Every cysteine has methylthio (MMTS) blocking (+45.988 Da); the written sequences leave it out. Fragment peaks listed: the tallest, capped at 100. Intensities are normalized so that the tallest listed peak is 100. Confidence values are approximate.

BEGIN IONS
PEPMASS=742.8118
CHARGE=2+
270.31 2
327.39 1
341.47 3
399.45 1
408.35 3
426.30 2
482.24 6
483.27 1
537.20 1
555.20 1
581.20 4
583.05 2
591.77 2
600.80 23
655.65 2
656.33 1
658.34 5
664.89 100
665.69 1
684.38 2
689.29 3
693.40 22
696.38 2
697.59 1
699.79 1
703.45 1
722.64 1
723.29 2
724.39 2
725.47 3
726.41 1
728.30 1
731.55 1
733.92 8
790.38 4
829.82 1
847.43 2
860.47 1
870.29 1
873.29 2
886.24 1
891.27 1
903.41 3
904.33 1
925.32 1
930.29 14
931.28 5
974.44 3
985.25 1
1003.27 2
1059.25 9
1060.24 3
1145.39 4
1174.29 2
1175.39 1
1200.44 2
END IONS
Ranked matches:
1. VGPGDEGEYVCSAR	99%
Precursor mass error: +1.3 ppm
Share of listed intensity explained: 65%
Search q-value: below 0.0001
Source protein: non-specific serine/threonine protein kinase (BEMITA_LOCUS3582, A0A9P0G4C6)
Position in protein: 144-157
Organism: Bemisia tabaci
Measured neutral mass: 1483.609 Da
Assigned peaks: [(426.30, "b5"), (482.24, "y4"), (483.27, "y4 13C"), (581.20, "y5"), (664.89, "y12²⁺"), (693.40, "y13²⁺"), (733.92, "parent-H2O²⁺"), (930.29, "y8"), (931.28, "y8 13C"), (1003.27, "b10"), (1059.25, "y9"), (1060.24, "y9 13C"), (1174.29, "y10"), (1175.39, "y10 13C")]

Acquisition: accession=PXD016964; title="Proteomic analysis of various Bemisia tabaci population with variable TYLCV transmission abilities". Taxonomy: Bemisia tabaci. The enzyme used for digestion was trypsin. MS instrument: LTQ Orbitrap Velos. Fragment masses are of low resolution, good to about 0.5 m/z.